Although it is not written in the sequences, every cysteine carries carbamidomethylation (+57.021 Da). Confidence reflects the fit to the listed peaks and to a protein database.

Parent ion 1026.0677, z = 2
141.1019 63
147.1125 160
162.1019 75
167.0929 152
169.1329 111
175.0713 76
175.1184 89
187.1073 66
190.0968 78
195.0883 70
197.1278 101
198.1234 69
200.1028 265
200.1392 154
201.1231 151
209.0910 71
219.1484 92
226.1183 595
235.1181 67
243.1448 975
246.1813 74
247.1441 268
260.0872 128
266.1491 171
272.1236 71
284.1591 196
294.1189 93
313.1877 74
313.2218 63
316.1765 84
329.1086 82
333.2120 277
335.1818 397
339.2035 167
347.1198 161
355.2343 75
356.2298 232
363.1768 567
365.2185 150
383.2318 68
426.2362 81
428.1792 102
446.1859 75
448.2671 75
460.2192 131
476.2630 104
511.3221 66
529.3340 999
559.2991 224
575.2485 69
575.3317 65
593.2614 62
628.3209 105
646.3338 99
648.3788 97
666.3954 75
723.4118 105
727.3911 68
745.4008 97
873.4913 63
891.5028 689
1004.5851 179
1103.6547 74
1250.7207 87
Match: AK[Carbamyl]LSSGDVFVIPAGHPVSVK
Certainty: 85%
Alternatives: [Carbamyl]-AKLSSGDVFVIPAGHPVSVK (prob. 5%)
Positional isomers that this scan does not fully resolve.
Formula: C93H151N25O27
Assigned peaks (top candidate):
147.11	y1
246.18	y2
333.21	y3
529.33	y5
666.40	y6
723.41	y7
891.50	y9
1004.59	y10
1103.65	y11
1250.72	y12
243.14	b2
356.23	b3
511.32	y5-H2O
648.38	y6-H2O
873.49	y9-H2O
226.12	b2-NH3
339.20	b3-NH3
426.24	b4-NH3
167.09	internal-GH-CO
169.13	internal-PV-CO
175.07	internal-SS
187.11	internal-VS
195.09	internal-GH
197.13	internal-PV
201.12	internal-LS
219.15	internal-VF-CO
235.12	internal-HP
247.14	internal-VF
260.09	internal-SGD
266.15	internal-PVS-H2O
272.12	internal-GDV
284.16	internal-PVS
347.12	internal-SSGD
363.18	internal-PAGH
559.30	internal-PAGHPV

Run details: Proteins were cut into peptides with trypsin. Fragmentation mode: HCD.